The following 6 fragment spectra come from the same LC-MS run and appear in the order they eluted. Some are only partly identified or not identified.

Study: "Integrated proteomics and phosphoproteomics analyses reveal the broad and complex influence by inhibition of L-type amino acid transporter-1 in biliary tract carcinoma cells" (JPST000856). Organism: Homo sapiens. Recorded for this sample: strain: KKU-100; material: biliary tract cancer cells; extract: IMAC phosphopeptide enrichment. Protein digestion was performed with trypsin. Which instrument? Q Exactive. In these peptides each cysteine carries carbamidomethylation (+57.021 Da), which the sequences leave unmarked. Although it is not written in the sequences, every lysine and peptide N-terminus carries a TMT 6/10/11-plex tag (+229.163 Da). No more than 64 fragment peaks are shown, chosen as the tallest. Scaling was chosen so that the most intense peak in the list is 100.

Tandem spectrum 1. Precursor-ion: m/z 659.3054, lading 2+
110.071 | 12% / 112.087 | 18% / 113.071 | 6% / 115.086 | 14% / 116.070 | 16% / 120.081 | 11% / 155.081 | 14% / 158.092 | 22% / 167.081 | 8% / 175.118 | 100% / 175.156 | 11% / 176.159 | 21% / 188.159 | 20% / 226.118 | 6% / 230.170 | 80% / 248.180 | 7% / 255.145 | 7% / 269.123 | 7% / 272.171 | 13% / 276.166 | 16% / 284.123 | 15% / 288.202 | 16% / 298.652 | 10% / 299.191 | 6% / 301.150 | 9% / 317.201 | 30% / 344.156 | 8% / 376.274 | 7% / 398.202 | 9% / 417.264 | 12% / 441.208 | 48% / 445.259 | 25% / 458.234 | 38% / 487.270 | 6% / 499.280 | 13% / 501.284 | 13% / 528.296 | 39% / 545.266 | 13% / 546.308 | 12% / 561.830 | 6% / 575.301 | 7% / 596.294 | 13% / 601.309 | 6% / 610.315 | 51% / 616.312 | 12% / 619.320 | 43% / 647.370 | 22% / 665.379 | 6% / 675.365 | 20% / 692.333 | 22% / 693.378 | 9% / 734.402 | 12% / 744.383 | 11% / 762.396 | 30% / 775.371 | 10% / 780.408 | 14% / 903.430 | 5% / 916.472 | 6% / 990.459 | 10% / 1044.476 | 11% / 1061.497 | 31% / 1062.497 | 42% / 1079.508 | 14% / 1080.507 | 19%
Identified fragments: 175.118 -> y1 +R, 458.234 -> y4 +PGE, 545.266 -> y5 +S, 692.333 -> y6 +F, 317.201 -> b1 +S, 445.259 -> b2 +Q, 158.092 -> y1-NH3, 344.156 -> y3-NH3, 441.208 -> y4-NH3, 775.371 -> y7-H3PO4, 903.430 -> y8-H3PO4, 528.296 -> b3-H3PO4, 675.365 -> b4-H3PO4, 762.396 -> b5-H3PO4, 916.472 -> b7-H3PO4, 417.264 -> a2, 610.315 -> parent-H3PO4(2+), 155.081 -> internal PG, 284.123 -> internal PGE, 112.087 -> imm(R-NH3), 120.081 -> imm(F), 230.170 -> tag ion
Leading candidate: SQT(ph)FSPGER [0.80] or SQTFS(ph)PGER [0.20]
From protein: Protein WWC2 (WWC2, Q6AWC2)

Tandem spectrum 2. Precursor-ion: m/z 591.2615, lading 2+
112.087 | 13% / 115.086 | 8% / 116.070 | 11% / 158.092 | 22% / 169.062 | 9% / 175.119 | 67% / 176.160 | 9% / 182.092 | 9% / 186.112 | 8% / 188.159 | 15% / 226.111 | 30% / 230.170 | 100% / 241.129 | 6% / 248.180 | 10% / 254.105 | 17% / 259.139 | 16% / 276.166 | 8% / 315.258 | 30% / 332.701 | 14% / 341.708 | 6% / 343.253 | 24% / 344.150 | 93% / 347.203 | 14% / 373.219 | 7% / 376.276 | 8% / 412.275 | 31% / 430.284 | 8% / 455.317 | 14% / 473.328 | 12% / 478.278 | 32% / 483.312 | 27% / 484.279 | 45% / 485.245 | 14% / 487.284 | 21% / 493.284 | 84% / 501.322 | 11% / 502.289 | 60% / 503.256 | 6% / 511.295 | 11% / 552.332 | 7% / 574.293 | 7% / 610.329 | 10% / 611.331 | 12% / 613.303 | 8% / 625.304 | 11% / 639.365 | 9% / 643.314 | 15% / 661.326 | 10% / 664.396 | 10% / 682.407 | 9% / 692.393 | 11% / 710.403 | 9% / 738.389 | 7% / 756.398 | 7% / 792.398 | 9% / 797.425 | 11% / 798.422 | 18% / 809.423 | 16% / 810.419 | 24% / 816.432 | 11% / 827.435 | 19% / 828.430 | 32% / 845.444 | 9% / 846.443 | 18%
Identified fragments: 175.119 -> y1 +R, 276.166 -> y2 +T, 347.203 -> y3 +A, 343.253 -> b1 +I, 158.092 -> y1-NH3, 259.139 -> y2-NH3, 503.256 -> y5-H3PO4, 574.293 -> y6-H3PO4, 412.275 -> b2-H3PO4, 483.312 -> b3-H3PO4, 315.258 -> a1, 112.087 -> imm(R-NH3), 230.170 -> tag ion
Leading candidate: IS(ph)ASS(ph)ATR [0.65] or IS(ph)AS(ph)SATR [0.30]
From protein: Paxillin (PXN, P49023)

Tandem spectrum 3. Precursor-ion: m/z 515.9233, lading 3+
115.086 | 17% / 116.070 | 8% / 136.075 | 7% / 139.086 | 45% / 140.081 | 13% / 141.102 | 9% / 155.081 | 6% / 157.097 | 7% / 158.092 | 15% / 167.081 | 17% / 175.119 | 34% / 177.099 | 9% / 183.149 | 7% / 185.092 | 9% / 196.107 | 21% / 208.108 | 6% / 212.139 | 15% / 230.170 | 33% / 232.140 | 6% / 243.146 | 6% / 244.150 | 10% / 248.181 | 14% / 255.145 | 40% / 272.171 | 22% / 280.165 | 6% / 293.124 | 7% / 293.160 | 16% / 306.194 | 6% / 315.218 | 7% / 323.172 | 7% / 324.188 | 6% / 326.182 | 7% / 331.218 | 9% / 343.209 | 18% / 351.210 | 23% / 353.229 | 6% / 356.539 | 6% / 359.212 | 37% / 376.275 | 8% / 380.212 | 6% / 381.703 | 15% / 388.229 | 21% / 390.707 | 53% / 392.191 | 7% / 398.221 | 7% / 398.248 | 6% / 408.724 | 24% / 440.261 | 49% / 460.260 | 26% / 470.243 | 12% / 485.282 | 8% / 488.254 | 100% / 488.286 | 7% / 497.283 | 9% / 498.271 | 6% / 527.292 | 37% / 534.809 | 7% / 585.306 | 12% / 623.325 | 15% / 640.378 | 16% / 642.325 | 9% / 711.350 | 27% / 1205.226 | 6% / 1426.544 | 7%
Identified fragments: 175.119 -> y1 +R, 272.171 -> y2 +P, 343.209 -> y3 +A, 440.261 -> y4 +P, 527.292 -> y5 +S, 640.378 -> y6 +L, 359.212 -> b1 +E, 488.254 -> b2 +E, 585.306 -> b3 +P, 642.325 -> b4 +G, 158.092 -> y1-NH3, 255.145 -> y2-NH3, 326.182 -> y3-NH3, 470.243 -> b2-H2O, 711.350 -> b5-H3PO4, 331.218 -> a1, 460.260 -> a2, 155.081 -> internal PG, 157.097 -> internal SP-CO, 167.081 -> internal SP-H2O, 185.092 -> internal SP, 230.170 -> tag ion
Leading candidate: EEPGS(ph)PLSPAPR [0.99]
Elemental formula: C61[13C]4H106N16[15N]O24P | Intensity explained: 52% | From protein: MORF4 family associated protein 1 like 2 (MRFAP1L2, B2RBV5)

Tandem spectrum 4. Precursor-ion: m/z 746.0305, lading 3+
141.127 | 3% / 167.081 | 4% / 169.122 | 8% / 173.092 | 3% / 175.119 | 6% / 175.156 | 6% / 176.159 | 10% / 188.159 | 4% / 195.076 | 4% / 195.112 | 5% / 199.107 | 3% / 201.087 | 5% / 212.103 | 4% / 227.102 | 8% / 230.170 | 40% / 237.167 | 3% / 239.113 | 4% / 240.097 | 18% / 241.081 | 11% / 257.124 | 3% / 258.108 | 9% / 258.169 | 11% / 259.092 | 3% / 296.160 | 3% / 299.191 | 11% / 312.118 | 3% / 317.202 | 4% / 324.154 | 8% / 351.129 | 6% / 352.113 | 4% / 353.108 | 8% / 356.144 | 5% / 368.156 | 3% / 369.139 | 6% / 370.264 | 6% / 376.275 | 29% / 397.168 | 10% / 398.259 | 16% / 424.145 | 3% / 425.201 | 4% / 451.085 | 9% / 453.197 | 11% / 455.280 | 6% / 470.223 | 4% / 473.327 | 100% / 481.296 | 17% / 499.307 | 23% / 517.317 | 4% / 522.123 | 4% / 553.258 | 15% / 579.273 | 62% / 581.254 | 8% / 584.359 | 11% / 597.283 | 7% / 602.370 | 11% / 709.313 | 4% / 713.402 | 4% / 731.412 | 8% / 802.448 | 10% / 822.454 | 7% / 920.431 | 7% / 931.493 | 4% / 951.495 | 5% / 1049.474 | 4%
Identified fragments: 376.275 -> y1 +K, 473.327 -> y2 +P, 237.167 -> y2(2+), 602.370 -> y3 +E, 731.412 -> y4 +E, 802.448 -> y5 +A, 931.493 -> y6 +E, 397.168 -> b1 +S(ph), 597.283 -> b3 +VT, 920.431 -> b6 +PPE, 1049.474 -> b7 +E, 584.359 -> y3-H2O, 713.402 -> y4-H2O, 398.259 -> b2-H3PO4, 499.307 -> b3-H3PO4, 579.273 -> b3-H2O, 822.454 -> b6-H3PO4, 951.495 -> b7-H3PO4, 173.092 -> internal EA-CO, 195.112 -> internal PP, 199.107 -> internal TP, 201.087 -> internal EA, 227.102 -> internal PE, 240.097 -> internal EQ-H2O, 241.081 -> internal EE-H2O, 257.124 -> internal QQ, 258.108 -> internal EQ, 259.092 -> internal EE, 296.160 -> internal TPP, 324.154 -> internal PPE, 356.144 -> internal PEE, 425.201 -> internal TPPE, 453.197 -> internal PPEE, 581.254 -> internal PPEEQ, 709.313 -> internal PPEEQQ, 230.170 -> tag ion
Leading candidate: S(ph)VTPPEEQQEAEEPK [0.90] or SVT(ph)PPEEQQEAEEPK [0.10]
Elemental formula: C87[13C]8H153N20[15N]2O37P | Intensity explained: 73% | From protein: M-phase inducer phosphatase 2 (CDC25B, P30305)

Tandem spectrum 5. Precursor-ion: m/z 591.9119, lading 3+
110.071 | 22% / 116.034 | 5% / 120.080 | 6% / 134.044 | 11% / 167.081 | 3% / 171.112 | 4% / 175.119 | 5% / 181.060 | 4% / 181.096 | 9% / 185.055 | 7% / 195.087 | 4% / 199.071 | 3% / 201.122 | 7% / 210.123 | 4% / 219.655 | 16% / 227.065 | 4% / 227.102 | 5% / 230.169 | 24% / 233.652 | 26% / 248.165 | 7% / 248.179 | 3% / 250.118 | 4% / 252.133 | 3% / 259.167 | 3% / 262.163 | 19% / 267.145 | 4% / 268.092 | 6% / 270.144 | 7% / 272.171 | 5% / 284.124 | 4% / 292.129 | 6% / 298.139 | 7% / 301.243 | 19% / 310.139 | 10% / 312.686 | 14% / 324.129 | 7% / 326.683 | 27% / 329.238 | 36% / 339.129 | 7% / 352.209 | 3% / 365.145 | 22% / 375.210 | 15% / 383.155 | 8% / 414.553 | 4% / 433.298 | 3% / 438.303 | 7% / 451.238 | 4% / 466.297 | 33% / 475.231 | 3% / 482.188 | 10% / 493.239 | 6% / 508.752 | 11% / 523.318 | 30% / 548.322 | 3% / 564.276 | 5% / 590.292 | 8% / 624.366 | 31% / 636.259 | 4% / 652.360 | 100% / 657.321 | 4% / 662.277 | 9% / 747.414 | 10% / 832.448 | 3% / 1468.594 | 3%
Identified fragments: 134.044 -> y1 +D, 329.238 -> b1 +V, 466.297 -> b2 +H, 233.652 -> b2(2+), 523.318 -> b3 +G, 262.163 -> b3(2+), 652.360 -> b4 +E, 326.683 -> b4(2+), 375.210 -> b5(2+) +P, 116.034 -> y1-H2O, 832.448 -> b6-H2O, 301.243 -> a1, 438.303 -> a2, 624.366 -> a4, 195.087 -> internal HG, 227.102 -> internal EP, 284.124 -> internal GEP, 324.129 -> internal HGE, 110.071 -> imm(H), 230.169 -> tag ion
Leading candidate: VHGEPTS(ph)DLS(ph)DID [0.55] or VHGEPT(ph)SDLS(ph)DID [0.25] or VHGEPT(ph)S(ph)DLSDID [0.15]
From protein: Bromodomain-containing protein 1 (BRD1, O95696)

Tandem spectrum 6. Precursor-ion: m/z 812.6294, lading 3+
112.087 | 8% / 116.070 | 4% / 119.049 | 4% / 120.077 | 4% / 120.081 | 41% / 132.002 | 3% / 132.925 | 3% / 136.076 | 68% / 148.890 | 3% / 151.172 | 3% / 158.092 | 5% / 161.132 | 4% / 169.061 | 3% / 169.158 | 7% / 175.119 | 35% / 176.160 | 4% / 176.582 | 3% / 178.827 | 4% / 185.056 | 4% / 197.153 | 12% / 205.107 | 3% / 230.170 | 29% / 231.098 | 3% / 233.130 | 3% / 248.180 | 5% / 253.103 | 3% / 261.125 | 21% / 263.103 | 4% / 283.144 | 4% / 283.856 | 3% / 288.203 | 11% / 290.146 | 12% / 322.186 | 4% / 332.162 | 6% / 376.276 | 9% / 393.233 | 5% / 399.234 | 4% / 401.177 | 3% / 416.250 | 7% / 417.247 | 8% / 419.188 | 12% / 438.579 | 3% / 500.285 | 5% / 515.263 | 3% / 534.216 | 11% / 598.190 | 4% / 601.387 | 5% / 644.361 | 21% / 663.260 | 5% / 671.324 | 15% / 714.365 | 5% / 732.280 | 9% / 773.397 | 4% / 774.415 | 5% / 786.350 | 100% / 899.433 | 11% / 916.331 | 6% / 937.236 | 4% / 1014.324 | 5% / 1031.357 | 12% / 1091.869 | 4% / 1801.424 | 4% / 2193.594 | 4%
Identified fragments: 175.119 -> y1 +R, 290.146 -> y2 +D, 419.188 -> y3 +E, 534.216 -> y4 +D, 663.260 -> y5 +E, 393.233 -> b1 +Y, 671.324 -> b3 +YD, 786.350 -> b4 +D, 899.433 -> b5 +I, 158.092 -> y1-NH3, 401.177 -> y3-H2O, 732.280 -> y6-H3PO4, 263.103 -> internal FD, 112.087 -> imm(R-NH3), 120.081 -> imm(F), 136.076 -> imm(Y), 230.170 -> tag ion
Leading candidate: YYDDIYFDS(ph)DS(ph)EDEDR [0.60] or YYDDIY(ph)FDSDS(ph)EDEDR [0.30] or YYDDIY(ph)FDS(ph)DSEDEDR [0.10]
From protein: E2F-associated phosphoprotein (EAPP, Q56P03)